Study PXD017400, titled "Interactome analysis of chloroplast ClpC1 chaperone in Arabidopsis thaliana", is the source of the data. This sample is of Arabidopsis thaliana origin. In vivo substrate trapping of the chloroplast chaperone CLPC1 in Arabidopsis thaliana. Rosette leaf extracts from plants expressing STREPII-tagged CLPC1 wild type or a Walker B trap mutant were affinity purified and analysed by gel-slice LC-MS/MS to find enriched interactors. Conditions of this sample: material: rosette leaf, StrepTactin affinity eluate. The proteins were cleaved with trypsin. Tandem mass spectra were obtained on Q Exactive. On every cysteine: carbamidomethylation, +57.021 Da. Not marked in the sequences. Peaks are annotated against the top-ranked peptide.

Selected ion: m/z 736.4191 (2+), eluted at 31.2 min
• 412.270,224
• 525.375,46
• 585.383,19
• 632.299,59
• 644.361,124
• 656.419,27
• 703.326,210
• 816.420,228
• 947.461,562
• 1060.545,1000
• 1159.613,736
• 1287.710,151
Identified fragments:
632.30: y5
816.42: y7
947.46: y8
1060.55: y9
1159.61: y10
1287.71: y11
644.36: y11++
525.38: b5
656.42: b6
Best candidate: AIKVIMLAQEEAR
Assignment confidence: near certain
Chemical formula: C64H114N18O19S; Precursor error: +0.6 ppm; Intensity explained: 87%; Source protein: Chaperone protein ClpC1, chloroplastic (CLPC1, Q9FI56); Position in protein: 102-114; Protein's organism: Arabidopsis thaliana; Order not fixed by the main ion series: A1-I2, L7-A8, Q9-R13